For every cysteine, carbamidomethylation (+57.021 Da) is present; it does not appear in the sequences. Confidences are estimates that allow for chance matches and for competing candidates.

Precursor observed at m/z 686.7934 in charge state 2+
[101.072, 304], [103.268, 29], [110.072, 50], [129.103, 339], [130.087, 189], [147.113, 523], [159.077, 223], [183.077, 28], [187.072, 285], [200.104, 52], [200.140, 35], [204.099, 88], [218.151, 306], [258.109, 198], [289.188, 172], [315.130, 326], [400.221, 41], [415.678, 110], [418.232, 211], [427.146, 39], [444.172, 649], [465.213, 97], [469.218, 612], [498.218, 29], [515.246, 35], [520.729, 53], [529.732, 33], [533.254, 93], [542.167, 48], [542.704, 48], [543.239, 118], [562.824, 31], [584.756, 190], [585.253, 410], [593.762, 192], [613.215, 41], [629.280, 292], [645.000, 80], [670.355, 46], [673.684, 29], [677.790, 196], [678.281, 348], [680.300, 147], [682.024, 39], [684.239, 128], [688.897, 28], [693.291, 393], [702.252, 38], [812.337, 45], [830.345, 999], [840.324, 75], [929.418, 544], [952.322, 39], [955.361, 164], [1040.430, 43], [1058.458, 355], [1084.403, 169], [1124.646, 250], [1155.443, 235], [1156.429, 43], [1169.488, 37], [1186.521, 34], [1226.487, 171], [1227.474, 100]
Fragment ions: 147.11 y1 +K; 218.15 y2 +A; 289.19 y3 +A; 418.23 y4 +E; 533.25 y5 +D; 693.29 y6 +C; 830.35 y7 +H; 415.68 y7^2+; 929.42 y8 +V; 465.21 y8^2+; 1058.46 y9 +E; 529.73 y9^2+; 1186.52 y10 +Q; 593.76 y10^2+; 629.28 y11^2+ +A; 187.07 b2 +DA; 315.13 b3 +Q; 444.17 b4 +E; 543.24 b5 +V; 680.30 b6 +H; 840.32 b7 +C; 955.36 b8 +D; 1084.40 b9 +E; 542.70 b9^2+; 1155.44 b10 +A; 1226.49 b11 +A; 129.10 y1-H2O; 130.09 y1-NH3; 200.14 y2-H2O; 400.22 y4-H2O; 515.25 y5-H2O; 812.34 y7-H2O; 520.73 y9-H2O^2+; 1169.49 y10-NH3; 584.76 y10-H2O^2+; 585.25 y10-NH3^2+; 427.15 b4-NH3; 159.08 a2; 677.79 p-H2O^2+; 678.28 p-NH3^2+; 200.10 int(AQ); 258.11 int(QE); 542.17 int(HCDE); 101.07 immonium Q; 110.07 immonium H
Rank 1: DAQEVHCDEAAK, 0.99
Calculated mass: 1371.5725 Da
Intensity explained: 85%
Cleavages seen: 11 of 11
From protein: Biotinidase (Btd, Q8CIF4)
Residues: 351-362
Residues whose order the peaks leave open: none

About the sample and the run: The sample was obtained from Mus musculus. The sample: material: primary hepatocytes; genotype: liver-specific Cluh knockout. Proteolysis was carried out with trypsin. Fragment spectra were generated by HCD and measured on Q Exactive.